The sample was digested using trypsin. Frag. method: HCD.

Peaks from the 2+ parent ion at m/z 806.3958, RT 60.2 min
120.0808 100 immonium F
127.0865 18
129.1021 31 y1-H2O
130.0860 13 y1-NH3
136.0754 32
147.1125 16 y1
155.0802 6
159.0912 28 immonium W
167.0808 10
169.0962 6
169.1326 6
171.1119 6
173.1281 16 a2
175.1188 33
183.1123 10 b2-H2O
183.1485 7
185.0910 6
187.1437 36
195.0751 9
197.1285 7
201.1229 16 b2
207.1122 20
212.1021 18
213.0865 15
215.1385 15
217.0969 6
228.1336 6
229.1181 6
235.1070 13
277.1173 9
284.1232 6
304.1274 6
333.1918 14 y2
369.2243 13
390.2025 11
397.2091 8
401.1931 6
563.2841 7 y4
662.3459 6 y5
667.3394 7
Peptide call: ISFSATDIDVTEWK [high, 90%]
Modifications: none
Calculated monoisotopic mass: 1610.7828 Da
Precursor mass error: -3.6 ppm
Matched intensity: 42%